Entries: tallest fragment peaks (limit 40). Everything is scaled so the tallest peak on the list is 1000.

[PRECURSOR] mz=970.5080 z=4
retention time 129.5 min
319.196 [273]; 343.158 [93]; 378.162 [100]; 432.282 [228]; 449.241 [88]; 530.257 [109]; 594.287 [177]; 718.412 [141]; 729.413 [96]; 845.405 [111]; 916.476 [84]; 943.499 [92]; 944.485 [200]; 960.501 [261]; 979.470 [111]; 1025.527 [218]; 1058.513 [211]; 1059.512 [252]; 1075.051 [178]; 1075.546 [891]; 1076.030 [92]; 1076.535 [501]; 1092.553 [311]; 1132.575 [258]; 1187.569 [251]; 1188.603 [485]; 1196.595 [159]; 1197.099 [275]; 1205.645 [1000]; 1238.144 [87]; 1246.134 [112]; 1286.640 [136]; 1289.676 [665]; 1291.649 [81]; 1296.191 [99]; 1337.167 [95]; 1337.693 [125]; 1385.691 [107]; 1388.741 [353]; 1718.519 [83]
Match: YVDVTTGKDIIPPKTYSGNVDQVVTIDNQQSALTAK
Assignment confidence: 90%
Modified residues: none; Formula: C170H276N44O59; Calculated monoisotopic mass: 3877.9949 Da; Bond coverage: 16 of 35; Order not fixed by the main ion series: Y1-D3, V4-D9, P12-N19, N28-Q29, Q30-A32, T34-K36
Identified fragments: b11 at 1205.65 | y10 at 1075.55 | y12 at 1289.68 | y11 at 1188.60 | y13 at 1388.74 | b10 at 1092.55 | b22^2+ iso1 at 1197.10 | y3 at 319.20 | y9 at 960.50 | b21^2+ at 1132.58 | y10-17 iso1 at 1059.51 | y4 at 432.28 | b19^2+ at 1025.53 | y10-17 at 1058.51 | b20^2+ at 1075.05 | b22^2+ at 1196.60 | y7 at 718.41 | y25^2+ at 1337.69 | b23^2+ at 1246.13 | b9 at 979.47 | y26-17^2+ at 1385.69 | b3 at 378.16 | b25-18^2+ at 1337.17 | int. VDQ at 343.16 | y9-17 at 943.50

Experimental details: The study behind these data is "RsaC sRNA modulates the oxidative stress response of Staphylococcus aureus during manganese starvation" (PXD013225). Sample source (organism): Staphylococcus aureus. Sample conditions: material: cytoplasmic proteins; method: label-free nanoLC-MS/MS. Enzyme used for proteolysis: trypsin.